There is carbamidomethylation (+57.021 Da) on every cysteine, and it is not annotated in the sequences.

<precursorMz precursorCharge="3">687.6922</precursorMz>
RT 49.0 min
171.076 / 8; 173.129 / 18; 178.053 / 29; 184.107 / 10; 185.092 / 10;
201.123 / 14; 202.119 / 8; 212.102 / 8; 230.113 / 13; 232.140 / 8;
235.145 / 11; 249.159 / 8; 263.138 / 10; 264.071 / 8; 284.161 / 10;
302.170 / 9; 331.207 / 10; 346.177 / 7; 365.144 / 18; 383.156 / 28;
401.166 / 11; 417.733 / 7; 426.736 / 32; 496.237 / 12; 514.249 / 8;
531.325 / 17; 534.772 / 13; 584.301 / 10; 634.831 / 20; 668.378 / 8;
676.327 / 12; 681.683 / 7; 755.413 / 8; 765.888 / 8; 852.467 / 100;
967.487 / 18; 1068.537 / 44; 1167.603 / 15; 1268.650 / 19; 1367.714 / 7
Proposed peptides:
1) QTSTLYVTVTDPSHTVVGR 99%
Chemical formula: C89H145N25O31 | Precursor error: +0.5 ppm | Matched intensity: 79% | Bond coverage: 13 of 18 | Source protein: Cholesterol oxidase (ASPBRDRAFT_204420, A0A1L9URA2) | Residues: 848-866 | Taxon: Aspergillus brasiliensis | Neutral mass: 2060.055 Da | Residues whose order the peaks leave open: Q1-T2, S3-L5, T15-V16, G18-R19
Fragment assignments: y8 852.467, y10 1068.537, y8++ 426.736, y12++ 634.831, y12 1268.650, internal VT-CO 173.129, y9 967.487, y5 531.325, y11 1167.603, internal VT 201.123, y10++ 534.772, b2 230.113, b6-H2O 676.327, b4-NH3 401.166, internal YV-CO 235.145, y11++ 584.301, internal YV 263.138, internal PS 185.092, internal STL-H2O 284.161, y3 331.207, internal STL 302.170, y7 755.413, y14++ 765.888, y6 668.378, b5-NH3 514.249, b2-H2O 212.102, a2 202.119, y2 232.140, precursor-H2O+++ 681.683, y8-H2O++ 417.733, y13 1367.714

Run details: The sample comes from Aspergillus brasiliensis CBS 101740. Recorded for this sample: strain: CBS 101740; material: conidia; treatment: pulsed light; dose: 1.24 J/cm2. The digestion used trypsin. Spectra were acquired on Q Exactive HF.